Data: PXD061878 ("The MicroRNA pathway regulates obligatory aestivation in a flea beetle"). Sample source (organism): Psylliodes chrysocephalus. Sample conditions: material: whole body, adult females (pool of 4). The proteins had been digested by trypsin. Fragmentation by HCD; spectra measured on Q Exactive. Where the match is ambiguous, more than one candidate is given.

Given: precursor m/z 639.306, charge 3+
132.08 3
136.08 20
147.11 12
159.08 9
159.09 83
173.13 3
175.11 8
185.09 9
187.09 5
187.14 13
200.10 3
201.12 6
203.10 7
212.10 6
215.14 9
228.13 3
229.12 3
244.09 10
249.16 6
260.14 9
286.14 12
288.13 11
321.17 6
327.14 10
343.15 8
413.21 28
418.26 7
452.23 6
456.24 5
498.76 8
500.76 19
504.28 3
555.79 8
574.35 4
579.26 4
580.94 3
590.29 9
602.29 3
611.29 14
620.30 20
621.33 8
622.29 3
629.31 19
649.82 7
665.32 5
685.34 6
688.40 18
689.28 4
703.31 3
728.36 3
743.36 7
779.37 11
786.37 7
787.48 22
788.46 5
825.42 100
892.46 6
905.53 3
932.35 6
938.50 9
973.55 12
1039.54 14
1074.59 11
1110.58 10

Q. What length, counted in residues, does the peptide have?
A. Residues: 18.

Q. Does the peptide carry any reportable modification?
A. Modifications to report: none.

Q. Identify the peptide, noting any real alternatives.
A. GTWSDAGMATIPSHDITR, almost certain

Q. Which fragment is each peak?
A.
mz,ion
504.28,y4
321.17,y5^2
728.36,y6
825.42,y7
413.21,y7^2
938.50,y8
1039.54,y9
1110.58,y10
555.79,y10^2
621.33,y11^2
649.82,y12^2
685.34,y13^2
786.37,y15^2
159.08,b2
327.14,b3-H2O
185.09,internal PS
187.14,internal TI-CO
201.12,internal DI-CO
215.14,internal TI
229.12,internal DI
244.09,internal DAG
260.14,internal TW-CO
288.13,internal TW
159.09,W immonium
Likely also present: TTTWVNGVSALK (2+), giving y1 147.11, b2 203.10, y4 418.26, y6 574.35, y7 688.40, y10 1074.59